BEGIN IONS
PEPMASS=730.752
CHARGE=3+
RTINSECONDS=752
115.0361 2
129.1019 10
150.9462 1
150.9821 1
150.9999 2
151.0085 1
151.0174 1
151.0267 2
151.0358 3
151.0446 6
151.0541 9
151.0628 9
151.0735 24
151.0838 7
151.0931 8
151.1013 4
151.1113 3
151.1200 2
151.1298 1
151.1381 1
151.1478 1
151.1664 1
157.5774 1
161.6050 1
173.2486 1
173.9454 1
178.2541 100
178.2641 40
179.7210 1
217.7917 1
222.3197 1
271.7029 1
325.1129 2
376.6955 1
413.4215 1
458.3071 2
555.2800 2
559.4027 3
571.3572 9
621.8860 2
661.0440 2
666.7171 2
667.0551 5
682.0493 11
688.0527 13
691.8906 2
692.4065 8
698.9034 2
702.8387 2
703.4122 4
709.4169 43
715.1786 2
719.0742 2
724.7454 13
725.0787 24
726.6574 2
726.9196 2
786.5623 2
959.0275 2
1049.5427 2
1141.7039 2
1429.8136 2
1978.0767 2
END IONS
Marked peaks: y4 at 559.4027, y6 at 786.5623, y7++ at 458.3071, y9 at 1141.7039, y9++ at 571.3572, y10++ at 621.8860, y17+++ at 692.4065, b9 at 1049.5427, b12++ at 702.8387, y1-H2O at 129.1019, prec-CH4SO+++ at 709.4169, prec-H2O+++ at 724.7454, prec-NH3+++ at 725.0787
Top hit: DM[Oxidation]KVRKSSTPEEVKKRKK [highly likely]
Calculated monoisotopic mass: 2189.2314 Da
Explained intensity: 29%
Backbone bonds with an ion: 6 of 17
From protein: Cofilin-1 (CFL1, P23528)
Protein positions: 17-34
Taxon: Homo sapiens
Order taken from the database: M2-S8, P10-E11, V13-K14, K15-K18

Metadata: Sample from Homo sapiens. Recorded for this sample: material: brain tumor tissue; clinical group: medulloblastoma; extract: HLA class II immunoprecipitation (Tü39 and L243). These peptides were analyzed without prior protease digestion. Spectra from Orbitrap Fusion Lumos, fragmentation method HCD.